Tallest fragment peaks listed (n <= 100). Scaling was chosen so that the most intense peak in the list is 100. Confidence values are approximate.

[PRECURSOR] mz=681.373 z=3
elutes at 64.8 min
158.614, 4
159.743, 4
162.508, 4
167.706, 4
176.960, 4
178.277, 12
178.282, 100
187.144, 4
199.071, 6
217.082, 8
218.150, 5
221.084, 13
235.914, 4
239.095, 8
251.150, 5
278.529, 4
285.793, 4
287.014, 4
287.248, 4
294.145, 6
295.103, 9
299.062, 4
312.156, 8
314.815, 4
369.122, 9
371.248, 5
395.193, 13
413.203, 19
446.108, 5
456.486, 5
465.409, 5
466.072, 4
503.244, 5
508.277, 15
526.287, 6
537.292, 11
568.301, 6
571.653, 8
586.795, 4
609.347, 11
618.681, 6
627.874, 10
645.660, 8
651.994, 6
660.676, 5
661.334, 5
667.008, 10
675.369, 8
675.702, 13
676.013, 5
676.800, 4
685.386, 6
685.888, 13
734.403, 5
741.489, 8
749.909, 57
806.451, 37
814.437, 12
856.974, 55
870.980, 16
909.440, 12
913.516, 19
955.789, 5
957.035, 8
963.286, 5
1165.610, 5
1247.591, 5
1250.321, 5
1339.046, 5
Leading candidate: ESITIEDLRDEPIITVAK
Estimated probability: 99%
Mods: none
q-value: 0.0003
Source protein: HTH-type transcriptional regulator AlsR (alsR, Q04778)
Residues: 179-196
Species: Bacillus subtilis
Order not fixed by the main ion series: L8-D10, P12-V16, A17-K18
Fragment matches: 199.07 b2-H2O | 217.08 b2 | 218.15 y2 | 312.16 b3-H2O | 371.25 y7++ | 413.20 b4-H2O | 526.29 b5-H2O | 571.65 y15+++ | 586.80 b10++ | 609.35 y16+++ | 627.87 y11++ | 675.37 p-H2O+++ | 675.70 p-NH3+++ | 685.39 y12++ | 741.49 y7 | 749.91 y13++ | 806.45 y14++ | 856.97 y15++ | 913.52 y16++ | 957.04 y17++

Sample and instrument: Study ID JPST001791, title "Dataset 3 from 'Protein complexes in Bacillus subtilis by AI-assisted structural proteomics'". The sample was sourced from Bacillus subtilis subsp. subtilis str. 168. Proteins were cut into peptides with trypsin. MS/MS acquired on Orbitrap Fusion Lumos.